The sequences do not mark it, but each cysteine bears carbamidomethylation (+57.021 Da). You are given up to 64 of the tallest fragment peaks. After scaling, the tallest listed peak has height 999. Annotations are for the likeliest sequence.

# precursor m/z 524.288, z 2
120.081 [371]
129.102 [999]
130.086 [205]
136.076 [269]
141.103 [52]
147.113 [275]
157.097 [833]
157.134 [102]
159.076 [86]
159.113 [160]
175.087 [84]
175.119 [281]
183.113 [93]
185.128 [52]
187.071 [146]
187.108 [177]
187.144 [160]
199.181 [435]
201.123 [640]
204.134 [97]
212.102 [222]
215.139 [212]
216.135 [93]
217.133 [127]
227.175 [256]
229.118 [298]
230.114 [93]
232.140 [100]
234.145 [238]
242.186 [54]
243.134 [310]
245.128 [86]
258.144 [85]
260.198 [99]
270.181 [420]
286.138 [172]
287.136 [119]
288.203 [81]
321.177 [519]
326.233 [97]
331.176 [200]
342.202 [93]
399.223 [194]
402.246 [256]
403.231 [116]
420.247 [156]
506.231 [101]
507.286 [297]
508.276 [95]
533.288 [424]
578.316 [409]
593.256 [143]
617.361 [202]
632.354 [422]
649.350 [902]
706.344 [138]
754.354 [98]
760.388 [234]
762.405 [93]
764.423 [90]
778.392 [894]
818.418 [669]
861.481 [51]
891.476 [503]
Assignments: 147.11 is y1, 234.15 is y2, 321.18 is y3, 420.25 is y4, 578.32 is y6, 649.35 is y7, 778.39 is y8, 891.48 is y9, 157.10 is b1, 270.18 is b2, 399.22 is b3, 130.09 is y1-NH3, 216.14 is y2-H2O, 760.39 is y8-H2O, 129.10 is a1, 242.19 is a2, 159.08 is internal-AS, 159.11 is internal-SV-CO, 187.11 is internal-SV, 212.10 is internal-AAS-H2O, 215.14 is internal-LE-CO, 230.11 is internal-AAS, 243.13 is internal-LE, 258.14 is internal-ASV
Top candidate: (carb)-LLEAASVSSK (secure)
Modifications: carbamylation on the N-terminus
Intensity explained: 52%
Protein match: Desmoplakin (DSP, P15924)
Position in protein: 2802-2811
Organism: Homo sapiens
Residues the ladder does not order: A5-S6

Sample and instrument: Taxonomy: Homo sapiens. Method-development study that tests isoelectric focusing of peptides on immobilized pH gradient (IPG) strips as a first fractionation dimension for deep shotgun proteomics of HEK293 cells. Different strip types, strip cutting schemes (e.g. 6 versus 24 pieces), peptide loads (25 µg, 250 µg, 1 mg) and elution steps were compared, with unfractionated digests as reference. Sample details: run type: fraction series; strain: HEK293; material: cells; dose: 250 µg peptide; fraction: 01. Digestion: trypsin. MS2 fragmentation method: HCD.